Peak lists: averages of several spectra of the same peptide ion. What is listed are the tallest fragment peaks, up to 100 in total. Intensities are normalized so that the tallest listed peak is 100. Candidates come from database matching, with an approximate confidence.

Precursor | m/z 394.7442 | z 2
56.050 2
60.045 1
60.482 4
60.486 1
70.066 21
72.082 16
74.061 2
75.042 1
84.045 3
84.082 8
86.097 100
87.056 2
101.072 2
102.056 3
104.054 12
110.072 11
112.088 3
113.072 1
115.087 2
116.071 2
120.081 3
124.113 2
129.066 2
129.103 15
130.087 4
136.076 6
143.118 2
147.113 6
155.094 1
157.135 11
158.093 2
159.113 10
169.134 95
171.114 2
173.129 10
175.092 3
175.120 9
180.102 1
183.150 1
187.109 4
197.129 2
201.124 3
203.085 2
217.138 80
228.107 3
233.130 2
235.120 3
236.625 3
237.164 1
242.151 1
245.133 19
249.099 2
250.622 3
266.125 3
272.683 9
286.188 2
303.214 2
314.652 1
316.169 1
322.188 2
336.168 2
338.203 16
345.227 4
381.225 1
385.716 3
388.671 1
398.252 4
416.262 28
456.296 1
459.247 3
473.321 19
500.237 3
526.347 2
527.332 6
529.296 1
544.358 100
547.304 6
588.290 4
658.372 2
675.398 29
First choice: LMAGLRK
Certainty: firm, 98%
Molecular formula: C34H65N11O8S; Calculated mass: 787.4738 Da; Share of listed intensity explained: 59%; Bond coverage: 5 of 6; Source protein: Queuine tRNA-ribosyltransferase (tgt, P0A847); Taxon: Escherichia coli; Residues whose order the peaks leave open: G4-L5
Peak assignments: 86.097 is immonium L/I, 544.358 is y5, 217.138 is a2, 675.398 is y6, 473.321 is y4, 245.133 is b2, 338.203 is y6++, 129.103 is y1-H2O, 104.054 is immonium M, 272.683 is y5++, 84.082 is immonium K-NH3, 527.332 is y5-NH3, 147.113 is y1, 130.087 is y1-NH3, 398.252 is internal-AGLR, 175.092 is internal-MA-CO, 112.088 is immonium R-NH3, 658.372 is y6-NH3, 203.085 is internal-MA, 171.114 is internal-GL, 101.072 is internal-AG-CO, 143.118 is internal-GL-CO, 303.214 is y2, 286.188 is y2-NH3, 129.066 is internal-AG, 316.169 is b3, 237.164 is y4++, 242.151 is internal-AGL, 456.296 is y4-NH3

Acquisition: Species: Escherichia coli. The method of fragmentation was HCD.